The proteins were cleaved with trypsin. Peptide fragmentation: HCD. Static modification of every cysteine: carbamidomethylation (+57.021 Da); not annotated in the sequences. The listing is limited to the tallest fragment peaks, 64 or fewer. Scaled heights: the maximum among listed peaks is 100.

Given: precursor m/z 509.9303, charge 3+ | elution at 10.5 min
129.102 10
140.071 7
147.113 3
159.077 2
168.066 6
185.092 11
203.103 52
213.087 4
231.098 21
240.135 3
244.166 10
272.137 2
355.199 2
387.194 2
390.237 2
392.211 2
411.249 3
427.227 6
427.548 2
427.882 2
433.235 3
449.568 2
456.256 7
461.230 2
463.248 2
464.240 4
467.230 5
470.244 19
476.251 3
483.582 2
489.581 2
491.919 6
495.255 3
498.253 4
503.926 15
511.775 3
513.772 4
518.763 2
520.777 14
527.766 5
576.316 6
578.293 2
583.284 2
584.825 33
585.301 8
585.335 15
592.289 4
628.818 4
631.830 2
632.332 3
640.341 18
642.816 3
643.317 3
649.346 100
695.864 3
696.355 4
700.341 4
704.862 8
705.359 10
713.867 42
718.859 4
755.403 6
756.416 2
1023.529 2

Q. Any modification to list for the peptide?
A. Modifications to report: none.

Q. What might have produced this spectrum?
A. TEEKERPEREPK (99%)

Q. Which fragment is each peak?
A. 147.113 (y1); 244.166 (y2); 755.403 (y6); 456.256 (y7++); 520.777 (y8++); 584.825 (y9++); 649.346 (y10++); 433.235 (y10+++); 713.867 (y11++); 476.251 (y11+++); 231.098 (b2); 387.194 (b6++); 578.293 (b9++); 642.816 (b10++); 129.102 (y1-H2O); 355.199 (y3-H2O); 640.341 (y5-H2O); 1023.529 (y8-NH3); 511.775 (y8-H2O++); 576.316 (y9-NH3++); 704.862 (y11-H2O++); 705.359 (y11-NH3++); 213.087 (b2-H2O); 203.103 (a2); 503.926 (precursor-H2O+++); 643.317 (b10++ isotope)